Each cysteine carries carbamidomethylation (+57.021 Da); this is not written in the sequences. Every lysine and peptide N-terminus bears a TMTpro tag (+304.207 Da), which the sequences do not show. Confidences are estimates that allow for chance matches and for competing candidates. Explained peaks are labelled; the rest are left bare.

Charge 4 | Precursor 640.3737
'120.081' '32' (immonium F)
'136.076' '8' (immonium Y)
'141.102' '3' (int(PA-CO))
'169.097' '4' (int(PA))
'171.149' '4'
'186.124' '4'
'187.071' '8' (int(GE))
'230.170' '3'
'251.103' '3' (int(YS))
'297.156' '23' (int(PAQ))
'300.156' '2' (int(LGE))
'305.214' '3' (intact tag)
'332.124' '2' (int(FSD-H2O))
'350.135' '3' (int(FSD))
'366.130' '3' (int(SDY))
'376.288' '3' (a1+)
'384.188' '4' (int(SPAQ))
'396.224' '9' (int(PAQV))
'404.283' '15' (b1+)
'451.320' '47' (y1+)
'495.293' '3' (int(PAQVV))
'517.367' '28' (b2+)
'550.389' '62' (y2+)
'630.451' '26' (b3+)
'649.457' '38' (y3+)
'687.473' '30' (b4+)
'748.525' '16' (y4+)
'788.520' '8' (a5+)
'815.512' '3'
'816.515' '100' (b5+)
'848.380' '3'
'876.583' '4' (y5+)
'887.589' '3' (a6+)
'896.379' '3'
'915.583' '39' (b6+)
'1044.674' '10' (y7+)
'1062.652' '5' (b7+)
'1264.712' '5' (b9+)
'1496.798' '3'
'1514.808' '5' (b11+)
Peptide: VILGEVFSDYSPAQVVVK 0.99
Theoretical neutral mass: 2557.4653 Da
Error: +0.2 ppm
Share of listed intensity explained: 96%
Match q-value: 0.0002
Precursor neutral mass: 2557.466 Da
Order not fixed by the main ion series: S8-D9, Y10-S11, P12-A13

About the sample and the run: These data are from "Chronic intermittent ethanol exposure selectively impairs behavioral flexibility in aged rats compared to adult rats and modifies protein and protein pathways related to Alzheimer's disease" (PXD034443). The sample originates from Rattus norvegicus. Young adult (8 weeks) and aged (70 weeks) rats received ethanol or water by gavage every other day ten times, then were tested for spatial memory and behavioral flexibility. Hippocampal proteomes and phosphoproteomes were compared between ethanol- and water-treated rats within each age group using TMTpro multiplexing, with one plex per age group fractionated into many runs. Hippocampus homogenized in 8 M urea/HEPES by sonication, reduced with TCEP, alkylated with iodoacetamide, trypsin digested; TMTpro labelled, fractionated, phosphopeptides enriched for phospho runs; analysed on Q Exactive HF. Recorded for this sample: material: hippocampus; time: young adult (8 weeks old at start); tmt mix: ethanol gavage and water gavage rats; fraction: 12. Digestion enzyme: trypsin. The data come from Q Exactive HF.